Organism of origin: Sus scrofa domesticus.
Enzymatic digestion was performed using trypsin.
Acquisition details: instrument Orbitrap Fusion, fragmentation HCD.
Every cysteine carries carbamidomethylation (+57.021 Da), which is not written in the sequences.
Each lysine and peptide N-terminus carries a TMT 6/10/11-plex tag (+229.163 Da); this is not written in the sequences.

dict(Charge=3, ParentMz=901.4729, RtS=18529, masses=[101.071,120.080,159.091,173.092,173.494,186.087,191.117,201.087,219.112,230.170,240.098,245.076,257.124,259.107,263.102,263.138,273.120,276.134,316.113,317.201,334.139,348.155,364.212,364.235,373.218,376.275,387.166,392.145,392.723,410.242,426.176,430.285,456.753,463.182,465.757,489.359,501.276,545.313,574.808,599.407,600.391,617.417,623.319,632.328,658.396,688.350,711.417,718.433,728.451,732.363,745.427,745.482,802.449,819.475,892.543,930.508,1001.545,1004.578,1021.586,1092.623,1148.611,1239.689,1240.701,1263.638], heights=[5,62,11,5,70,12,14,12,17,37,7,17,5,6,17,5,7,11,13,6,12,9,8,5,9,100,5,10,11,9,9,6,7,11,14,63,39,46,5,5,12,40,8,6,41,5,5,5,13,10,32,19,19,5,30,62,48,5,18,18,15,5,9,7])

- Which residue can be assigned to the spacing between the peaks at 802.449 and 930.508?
  For a gap of 128.059, the match is glutamine (Q), with residue mass 128.059.

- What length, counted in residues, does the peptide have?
  20 amino acid residues.

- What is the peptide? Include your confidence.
  SLDLSGQAFDEAFAEFQQLK, 0.99

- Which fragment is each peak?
  376.275	y1
489.359	y2
120.080	Imm-F
930.508	b7
1001.545	b8
545.313	b3
658.396	b4
617.417	y3
230.170	whole tag
745.427	b5
892.543	y5
802.449	b6
745.482	y4
1021.586	y6
1092.623	y7
219.112	AF internal
245.076	DE internal
263.102	FD internal
1148.611	b9
191.117	AF-CO internal
728.451	y4-NH3
316.113	DEA internal
600.391	y3-NH3
201.087	EA internal
186.087	GQ internal
334.139	AFD internal
276.134	FQ internal
463.182	AFDE internal
392.145	FDE internal
348.155	EAF internal
1263.638	b10
273.120	SGQ internal
430.285	b2
317.201	b1
257.124	QQ internal
173.092	EA-CO internal
599.407	y3-H2O
101.071	Imm-Q
1239.689	y8

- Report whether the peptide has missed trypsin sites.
  No, none.

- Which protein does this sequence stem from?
  Myomesin 2 (MYOM2, A0A8D1E6J6), residues 1337 to 1356; number of other genes with the same peptide: 1.